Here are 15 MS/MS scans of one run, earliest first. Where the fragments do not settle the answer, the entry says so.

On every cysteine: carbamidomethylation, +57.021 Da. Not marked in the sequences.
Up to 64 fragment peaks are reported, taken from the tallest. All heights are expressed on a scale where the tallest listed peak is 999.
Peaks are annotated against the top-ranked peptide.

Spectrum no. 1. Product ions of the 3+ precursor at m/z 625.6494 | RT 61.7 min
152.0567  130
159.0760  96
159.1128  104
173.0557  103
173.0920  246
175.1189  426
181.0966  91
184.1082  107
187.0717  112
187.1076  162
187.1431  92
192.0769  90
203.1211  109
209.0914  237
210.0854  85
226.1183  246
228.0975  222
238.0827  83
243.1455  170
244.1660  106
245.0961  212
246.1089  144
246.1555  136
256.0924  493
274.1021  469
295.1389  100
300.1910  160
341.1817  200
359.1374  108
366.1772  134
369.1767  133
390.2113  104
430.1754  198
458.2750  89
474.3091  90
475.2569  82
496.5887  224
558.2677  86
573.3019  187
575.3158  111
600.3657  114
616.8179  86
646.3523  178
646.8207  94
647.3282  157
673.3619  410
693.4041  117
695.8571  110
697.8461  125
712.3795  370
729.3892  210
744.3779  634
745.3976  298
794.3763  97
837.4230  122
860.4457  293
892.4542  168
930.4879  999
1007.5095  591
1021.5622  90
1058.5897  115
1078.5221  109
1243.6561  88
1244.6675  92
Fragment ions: no assignments
Ranking: unidentified

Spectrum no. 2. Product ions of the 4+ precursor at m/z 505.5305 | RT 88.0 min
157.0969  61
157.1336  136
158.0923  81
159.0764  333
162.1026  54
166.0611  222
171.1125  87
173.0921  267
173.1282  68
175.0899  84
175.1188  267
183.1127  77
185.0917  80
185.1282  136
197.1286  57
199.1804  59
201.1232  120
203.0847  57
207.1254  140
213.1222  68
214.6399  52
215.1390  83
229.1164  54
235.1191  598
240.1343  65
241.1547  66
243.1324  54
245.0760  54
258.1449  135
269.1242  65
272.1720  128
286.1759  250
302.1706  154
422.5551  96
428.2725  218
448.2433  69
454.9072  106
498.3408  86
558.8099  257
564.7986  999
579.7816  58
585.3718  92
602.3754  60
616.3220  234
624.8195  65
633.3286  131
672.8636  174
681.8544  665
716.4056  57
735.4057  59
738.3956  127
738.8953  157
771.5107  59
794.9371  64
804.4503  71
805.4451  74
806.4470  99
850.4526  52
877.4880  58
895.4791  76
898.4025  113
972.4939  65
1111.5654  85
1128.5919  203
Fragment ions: y_1 +R (175.1188), y_2 +P (272.1720), y_3 +R (428.2725), y_3(2+) (214.6399), y_10 (1128.5919), y_10(2+) (564.7986), y_11(2+) +H (633.3286), y_11(3+) (422.5551), y_12(2+) +P (681.8544), y_12(3+) (454.9072), y_14(2+) +IL (794.9371), b_2 +TG (159.0764), b_3 +V (258.1449), y_1-NH3 (158.0923), y_10-NH3 (1111.5654), y_11-NH3(2+) (624.8195), b_3-H2O (240.1343), internal-GV (157.0969), internal-AI-CO (157.1336), internal-TA (173.0921), internal-VT-CO (173.1282), internal-VT-H2O (183.1127), internal-AI (185.1282), internal-VT (201.1232), internal-PH-CO (207.1254), internal-PH (235.1191), internal-PGN (269.1242), internal-TAI (286.1759)
Ranking:
  TGVTAILPHPGNVFADRPR isolated at M+1 - 90%

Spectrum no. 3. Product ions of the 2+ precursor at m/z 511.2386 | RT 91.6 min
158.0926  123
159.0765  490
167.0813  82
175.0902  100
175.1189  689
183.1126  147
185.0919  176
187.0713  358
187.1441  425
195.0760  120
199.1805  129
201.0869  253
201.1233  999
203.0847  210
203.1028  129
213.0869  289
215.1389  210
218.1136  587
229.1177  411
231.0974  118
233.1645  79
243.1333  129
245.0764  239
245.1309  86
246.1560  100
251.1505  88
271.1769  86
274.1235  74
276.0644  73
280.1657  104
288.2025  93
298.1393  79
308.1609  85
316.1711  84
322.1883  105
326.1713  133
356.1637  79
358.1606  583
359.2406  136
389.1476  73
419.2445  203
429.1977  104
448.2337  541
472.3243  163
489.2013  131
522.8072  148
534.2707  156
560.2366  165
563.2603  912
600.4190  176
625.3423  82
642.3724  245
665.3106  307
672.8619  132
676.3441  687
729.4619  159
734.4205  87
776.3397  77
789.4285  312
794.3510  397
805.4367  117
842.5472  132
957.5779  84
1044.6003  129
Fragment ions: no assignments
Ranking: unknown
Part of the spectrum fits: DLEMDLMR, charge 2, m/z 511.74; its peaks: y_1 (175.1189), b_2 (229.1177), b_3 (358.1606), y_3 (419.2445), b_4 (489.2013), y_4 (534.2707), y_5 (665.3106), y_6 (794.3510)

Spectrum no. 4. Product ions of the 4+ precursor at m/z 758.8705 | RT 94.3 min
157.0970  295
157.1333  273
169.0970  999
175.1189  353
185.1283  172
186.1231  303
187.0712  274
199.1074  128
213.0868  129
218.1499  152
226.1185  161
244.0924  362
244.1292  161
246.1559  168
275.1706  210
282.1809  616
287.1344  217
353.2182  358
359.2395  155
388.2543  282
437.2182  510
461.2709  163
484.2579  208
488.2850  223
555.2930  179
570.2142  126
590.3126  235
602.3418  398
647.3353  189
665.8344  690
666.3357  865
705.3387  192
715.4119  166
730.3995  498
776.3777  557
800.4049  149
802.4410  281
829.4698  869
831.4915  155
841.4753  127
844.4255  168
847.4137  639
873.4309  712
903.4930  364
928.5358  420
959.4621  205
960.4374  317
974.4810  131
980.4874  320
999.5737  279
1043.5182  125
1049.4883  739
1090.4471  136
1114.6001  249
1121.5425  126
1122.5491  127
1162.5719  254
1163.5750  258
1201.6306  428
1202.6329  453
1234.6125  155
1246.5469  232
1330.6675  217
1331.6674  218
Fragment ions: no assignments
Ranking: unassigned

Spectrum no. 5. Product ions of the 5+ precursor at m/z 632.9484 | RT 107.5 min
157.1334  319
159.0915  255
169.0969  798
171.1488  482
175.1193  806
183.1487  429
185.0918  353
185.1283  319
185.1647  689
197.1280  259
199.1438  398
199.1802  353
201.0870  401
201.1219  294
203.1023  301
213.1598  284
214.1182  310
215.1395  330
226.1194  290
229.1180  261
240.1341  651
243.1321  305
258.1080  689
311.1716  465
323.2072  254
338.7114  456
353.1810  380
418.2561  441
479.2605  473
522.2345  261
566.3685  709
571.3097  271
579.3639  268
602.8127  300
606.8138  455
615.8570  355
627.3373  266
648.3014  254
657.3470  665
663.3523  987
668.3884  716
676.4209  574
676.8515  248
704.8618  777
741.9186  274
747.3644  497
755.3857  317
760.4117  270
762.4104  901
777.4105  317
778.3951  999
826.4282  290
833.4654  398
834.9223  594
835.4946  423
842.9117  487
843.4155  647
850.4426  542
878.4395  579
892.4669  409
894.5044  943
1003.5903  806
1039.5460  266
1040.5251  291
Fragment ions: no assignments
Ranking: no reliable match

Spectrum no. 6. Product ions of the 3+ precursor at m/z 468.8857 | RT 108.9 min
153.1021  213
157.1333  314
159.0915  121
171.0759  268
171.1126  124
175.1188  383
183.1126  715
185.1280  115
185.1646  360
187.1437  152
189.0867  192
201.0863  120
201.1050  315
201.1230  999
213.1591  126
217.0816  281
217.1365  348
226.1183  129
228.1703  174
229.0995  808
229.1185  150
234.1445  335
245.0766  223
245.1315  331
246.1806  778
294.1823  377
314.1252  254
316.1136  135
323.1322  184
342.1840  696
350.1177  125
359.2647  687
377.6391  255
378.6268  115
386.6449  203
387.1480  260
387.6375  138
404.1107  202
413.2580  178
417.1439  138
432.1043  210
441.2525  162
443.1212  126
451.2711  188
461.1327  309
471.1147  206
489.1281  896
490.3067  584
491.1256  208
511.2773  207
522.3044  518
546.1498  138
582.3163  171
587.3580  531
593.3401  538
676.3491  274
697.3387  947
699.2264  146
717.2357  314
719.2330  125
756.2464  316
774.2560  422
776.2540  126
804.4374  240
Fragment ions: no assignments
Ranking: not identified
Part of the spectrum fits: RWPAADIAAYLR, charge 3, m/z 468.26; its peaks: y_1 (175.1188), b_4 (511.2773), y_4 (522.3044), b_5 (582.3163), y_5 (593.3401), b_6 (697.3387)

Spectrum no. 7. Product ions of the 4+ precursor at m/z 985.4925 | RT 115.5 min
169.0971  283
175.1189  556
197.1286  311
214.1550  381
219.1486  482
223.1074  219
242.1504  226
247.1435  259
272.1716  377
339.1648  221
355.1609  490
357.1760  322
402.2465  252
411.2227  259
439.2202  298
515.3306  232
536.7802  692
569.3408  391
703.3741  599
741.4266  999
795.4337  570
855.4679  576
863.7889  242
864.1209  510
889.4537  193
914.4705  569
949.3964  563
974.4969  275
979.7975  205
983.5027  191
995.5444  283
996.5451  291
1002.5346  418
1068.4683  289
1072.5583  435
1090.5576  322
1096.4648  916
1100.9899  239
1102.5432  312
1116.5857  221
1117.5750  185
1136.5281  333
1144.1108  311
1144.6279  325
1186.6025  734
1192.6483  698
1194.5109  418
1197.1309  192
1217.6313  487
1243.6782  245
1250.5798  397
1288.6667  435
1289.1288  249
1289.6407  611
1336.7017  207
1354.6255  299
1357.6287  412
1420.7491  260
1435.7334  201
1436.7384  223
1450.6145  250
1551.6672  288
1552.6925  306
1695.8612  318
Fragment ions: no assignments
Ranking: unassigned
Part of the spectrum fits: GSDGDRDFVFPAADTPPSLVLFTQSKPSLADSPESKR, charge 4, m/z 984.49; its peaks: y_1 (175.1189), y_6 (703.3741), b_9 (949.3964), b_10 (1096.4648), y_11 (1186.6025), b_14 (1450.6145), b_15 (1551.6672)

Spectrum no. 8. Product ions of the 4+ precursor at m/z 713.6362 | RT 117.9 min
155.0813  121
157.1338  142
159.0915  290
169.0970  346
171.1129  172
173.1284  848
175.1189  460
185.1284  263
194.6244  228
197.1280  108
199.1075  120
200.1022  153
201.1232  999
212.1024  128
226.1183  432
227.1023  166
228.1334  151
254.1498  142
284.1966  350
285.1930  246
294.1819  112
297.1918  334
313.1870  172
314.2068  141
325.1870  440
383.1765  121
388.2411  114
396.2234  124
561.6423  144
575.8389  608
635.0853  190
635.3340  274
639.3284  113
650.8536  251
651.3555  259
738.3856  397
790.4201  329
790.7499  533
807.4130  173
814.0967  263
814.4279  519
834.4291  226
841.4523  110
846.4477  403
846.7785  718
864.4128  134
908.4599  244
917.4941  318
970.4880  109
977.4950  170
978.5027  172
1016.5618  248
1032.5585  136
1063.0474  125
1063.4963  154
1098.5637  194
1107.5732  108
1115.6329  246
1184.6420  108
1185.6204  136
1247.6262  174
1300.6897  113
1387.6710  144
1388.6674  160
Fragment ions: no assignments
Ranking: unknown

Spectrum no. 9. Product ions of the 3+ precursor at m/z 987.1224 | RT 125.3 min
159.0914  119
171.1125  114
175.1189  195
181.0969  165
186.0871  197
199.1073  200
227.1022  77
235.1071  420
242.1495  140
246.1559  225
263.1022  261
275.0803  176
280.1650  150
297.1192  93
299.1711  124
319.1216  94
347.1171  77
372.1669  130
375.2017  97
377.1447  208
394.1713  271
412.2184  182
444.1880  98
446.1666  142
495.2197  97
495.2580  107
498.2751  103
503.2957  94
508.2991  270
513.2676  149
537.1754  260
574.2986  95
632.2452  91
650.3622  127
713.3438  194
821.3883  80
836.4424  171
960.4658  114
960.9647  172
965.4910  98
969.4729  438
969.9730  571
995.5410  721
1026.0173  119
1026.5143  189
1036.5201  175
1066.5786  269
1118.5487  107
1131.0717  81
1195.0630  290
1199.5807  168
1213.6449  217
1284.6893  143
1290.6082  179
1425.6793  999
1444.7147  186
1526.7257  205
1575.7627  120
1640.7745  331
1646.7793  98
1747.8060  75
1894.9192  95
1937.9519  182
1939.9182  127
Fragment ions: no assignments
Ranking: not identified
Part of the spectrum fits: DFNCWGQLPTVNTPEYAEWFKEAR, charge 3, m/z 986.79; its peaks: y_1 (175.1189), y_2 (246.1559), b_2 (263.1022), y_3 (375.2017), b_3 (377.1447), y_4 (503.2957), b_4 (537.1754), y_5 (650.3622), y_6 (836.4424), y_8 (1036.5201), y_9 (1199.5807), y_11 (1425.6793), y_12 (1526.7257), y_13 (1640.7745)

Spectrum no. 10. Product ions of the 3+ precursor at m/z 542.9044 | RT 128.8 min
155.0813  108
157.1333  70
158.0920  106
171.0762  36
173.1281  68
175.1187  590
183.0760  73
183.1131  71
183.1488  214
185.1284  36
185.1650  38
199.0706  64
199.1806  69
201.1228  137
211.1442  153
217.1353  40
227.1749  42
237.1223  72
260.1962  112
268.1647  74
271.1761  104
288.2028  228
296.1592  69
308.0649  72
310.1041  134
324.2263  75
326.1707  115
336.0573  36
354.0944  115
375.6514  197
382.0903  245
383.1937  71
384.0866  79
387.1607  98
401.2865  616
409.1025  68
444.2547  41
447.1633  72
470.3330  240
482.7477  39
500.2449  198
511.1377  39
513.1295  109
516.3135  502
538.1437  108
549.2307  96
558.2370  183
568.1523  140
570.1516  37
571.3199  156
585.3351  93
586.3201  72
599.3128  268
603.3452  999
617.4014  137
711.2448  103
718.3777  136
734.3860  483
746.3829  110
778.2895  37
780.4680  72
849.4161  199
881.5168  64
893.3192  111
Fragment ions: no assignments
Ranking: unidentified
Part of the spectrum fits: DRDLVFTYFPILK, charge 3, m/z 542.97; its peaks: y_2 (260.1962), b_3 (387.1607), y_4 (470.3330), b_4 (500.2449), b_5 (599.3128), y_5 (617.4014), b_6 (746.3829), y_6 (780.4680), y_7 (881.5168)

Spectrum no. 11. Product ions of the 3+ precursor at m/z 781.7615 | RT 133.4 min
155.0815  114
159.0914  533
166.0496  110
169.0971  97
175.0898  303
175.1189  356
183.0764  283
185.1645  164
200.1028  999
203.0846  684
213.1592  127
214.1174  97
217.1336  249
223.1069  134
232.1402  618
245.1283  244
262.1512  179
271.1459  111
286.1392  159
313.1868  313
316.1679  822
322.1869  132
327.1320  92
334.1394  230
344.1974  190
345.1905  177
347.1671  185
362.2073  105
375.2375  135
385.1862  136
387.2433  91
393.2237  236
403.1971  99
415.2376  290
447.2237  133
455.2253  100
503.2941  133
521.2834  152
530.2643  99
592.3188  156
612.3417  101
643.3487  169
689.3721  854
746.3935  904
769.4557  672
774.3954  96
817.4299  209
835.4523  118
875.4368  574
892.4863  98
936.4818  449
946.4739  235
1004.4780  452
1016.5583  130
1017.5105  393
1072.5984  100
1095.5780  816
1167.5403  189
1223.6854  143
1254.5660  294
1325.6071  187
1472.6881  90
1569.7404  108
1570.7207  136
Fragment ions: y_1 +R (175.1189), y_4 +LNT (503.2941), y_5 +W (689.3721), y_5(2+) (345.1905), y_6 +W (875.4368), y_7 +A (946.4739), y_8 +A (1017.5105), imm W (159.0914)
Ranking:
  MMLVLVALLVWGAAWWLNTR - 45%

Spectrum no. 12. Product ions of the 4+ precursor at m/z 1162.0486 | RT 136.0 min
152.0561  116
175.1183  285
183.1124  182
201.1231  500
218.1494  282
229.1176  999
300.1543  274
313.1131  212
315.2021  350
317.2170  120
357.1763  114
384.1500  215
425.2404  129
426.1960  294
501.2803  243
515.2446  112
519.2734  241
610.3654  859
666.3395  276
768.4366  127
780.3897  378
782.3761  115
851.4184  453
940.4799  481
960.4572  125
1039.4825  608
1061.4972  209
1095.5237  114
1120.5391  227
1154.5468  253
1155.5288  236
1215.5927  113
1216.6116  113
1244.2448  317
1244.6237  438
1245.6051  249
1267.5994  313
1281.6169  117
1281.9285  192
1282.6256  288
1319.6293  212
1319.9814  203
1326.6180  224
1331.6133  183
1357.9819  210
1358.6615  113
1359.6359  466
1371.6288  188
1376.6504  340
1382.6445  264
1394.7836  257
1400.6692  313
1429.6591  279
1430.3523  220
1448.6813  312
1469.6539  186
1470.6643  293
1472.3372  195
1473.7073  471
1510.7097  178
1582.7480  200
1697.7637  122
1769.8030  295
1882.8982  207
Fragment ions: no assignments
Ranking: unidentified

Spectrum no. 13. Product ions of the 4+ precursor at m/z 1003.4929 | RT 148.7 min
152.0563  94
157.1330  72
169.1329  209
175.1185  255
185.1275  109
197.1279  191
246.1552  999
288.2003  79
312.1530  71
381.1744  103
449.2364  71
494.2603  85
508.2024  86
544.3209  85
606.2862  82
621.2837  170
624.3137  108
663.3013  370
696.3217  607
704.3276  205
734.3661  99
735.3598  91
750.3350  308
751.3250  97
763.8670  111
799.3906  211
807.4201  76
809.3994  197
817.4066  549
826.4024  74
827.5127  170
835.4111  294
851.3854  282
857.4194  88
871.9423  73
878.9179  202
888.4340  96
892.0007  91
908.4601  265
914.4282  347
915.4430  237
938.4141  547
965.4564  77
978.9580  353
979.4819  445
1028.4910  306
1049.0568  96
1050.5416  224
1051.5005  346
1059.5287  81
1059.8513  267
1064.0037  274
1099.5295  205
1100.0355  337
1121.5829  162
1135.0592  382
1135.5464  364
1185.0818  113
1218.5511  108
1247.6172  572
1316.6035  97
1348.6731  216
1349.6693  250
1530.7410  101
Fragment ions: no assignments
Ranking: no peptide assigned

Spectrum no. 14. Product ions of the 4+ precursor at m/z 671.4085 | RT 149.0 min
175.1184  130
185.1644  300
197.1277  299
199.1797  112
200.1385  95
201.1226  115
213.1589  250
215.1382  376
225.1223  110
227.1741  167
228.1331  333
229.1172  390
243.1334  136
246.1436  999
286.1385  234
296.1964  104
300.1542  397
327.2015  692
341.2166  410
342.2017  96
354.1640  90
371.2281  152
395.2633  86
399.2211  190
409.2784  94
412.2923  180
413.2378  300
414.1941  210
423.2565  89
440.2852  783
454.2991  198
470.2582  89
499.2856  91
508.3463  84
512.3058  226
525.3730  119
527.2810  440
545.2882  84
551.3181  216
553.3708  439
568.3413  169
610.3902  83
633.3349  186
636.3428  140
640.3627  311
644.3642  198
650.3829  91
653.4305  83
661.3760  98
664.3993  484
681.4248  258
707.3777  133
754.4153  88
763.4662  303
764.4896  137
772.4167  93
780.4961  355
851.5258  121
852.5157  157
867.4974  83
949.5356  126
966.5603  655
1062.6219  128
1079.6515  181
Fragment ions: no assignments
Ranking: unidentified

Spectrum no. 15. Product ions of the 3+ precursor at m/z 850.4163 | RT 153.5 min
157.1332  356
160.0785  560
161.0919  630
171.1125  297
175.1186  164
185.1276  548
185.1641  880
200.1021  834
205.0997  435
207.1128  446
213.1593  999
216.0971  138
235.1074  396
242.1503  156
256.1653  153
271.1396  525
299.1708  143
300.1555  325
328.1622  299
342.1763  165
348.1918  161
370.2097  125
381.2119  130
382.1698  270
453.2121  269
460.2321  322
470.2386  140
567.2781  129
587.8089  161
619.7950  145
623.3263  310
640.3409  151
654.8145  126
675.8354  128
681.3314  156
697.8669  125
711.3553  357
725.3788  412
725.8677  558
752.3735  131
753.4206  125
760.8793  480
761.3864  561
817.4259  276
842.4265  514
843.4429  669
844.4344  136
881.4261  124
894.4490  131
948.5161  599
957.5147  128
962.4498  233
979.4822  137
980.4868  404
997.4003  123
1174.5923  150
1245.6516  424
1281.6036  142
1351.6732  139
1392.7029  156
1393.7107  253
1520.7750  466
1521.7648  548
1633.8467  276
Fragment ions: no assignments
Ranking: no confident match

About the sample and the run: Species listed for the study: Alteromonas macleodii and Ruegeria pomeroyi DSS-3. The sample: strain: DSS-3; material: cells; medium: glucose + acetate. The digesting enzyme was trypsin. Data were collected on Orbitrap Fusion.